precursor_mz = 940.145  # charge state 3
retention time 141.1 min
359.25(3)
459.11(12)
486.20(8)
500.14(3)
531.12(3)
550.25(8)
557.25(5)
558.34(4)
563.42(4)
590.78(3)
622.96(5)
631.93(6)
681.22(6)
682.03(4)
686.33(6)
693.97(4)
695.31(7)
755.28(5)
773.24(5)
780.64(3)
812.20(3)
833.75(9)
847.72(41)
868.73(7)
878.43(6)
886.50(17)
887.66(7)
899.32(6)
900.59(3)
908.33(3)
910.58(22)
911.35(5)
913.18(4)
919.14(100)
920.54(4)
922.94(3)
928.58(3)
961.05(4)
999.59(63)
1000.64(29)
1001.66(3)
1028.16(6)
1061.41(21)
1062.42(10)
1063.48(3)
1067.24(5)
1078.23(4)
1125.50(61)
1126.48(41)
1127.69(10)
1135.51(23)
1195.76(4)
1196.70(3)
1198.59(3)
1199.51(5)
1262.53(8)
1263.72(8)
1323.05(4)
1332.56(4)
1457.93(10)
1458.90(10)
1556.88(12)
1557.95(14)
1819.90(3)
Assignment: (tmt)-EVVESLIPVFDVHPEYADVM(ox)ER
Estimated probability: 0.99
Modifications: a TMT 6/10/11-plex tag on the N-terminus and oxidation on M20
Formula: C124[13C]4H197N28[15N]O40S
Theoretical neutral mass: 2817.4098 Da
Matched intensity: 56%
Backbone bonds with an ion: 11 of 21
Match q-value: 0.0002
Precursor neutral mass: 2817.413 Da
Order taken from the database: S5-L6, P8-V9, F10-D11, P14-E15, Y16-D18, V19-R22
Peak assignments:
359.25 b1
550.25 y4
557.25 b3
563.42 y9++
631.93 y10++
681.22 y11++
686.33 b4
847.72 b13++
886.50 b6
887.66 b6 isotope
899.32 y7
910.58 y15++
999.59 b7
1000.64 b7 isotope
1067.24 y18++
1125.50 y9
1126.48 y9 isotope
1135.51 b18++
1195.76 b9
1196.70 b9 isotope
1262.53 y10
1457.93 b11
1458.90 b11 isotope
1556.88 b12
1819.90 y15

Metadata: Sample from Paratrimastix pyriformis. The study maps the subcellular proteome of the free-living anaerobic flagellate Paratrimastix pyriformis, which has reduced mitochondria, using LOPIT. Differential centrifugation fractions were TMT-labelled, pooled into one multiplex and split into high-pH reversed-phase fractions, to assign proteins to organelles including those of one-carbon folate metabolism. The sample: material: cells; tmt channels: differential centrifugation subcellular fractions (LOPIT). Proteolysis was carried out with trypsin. Instrument = Orbitrap Fusion; fragmentation = CID. Fragment tolerance: 0.5 m/z.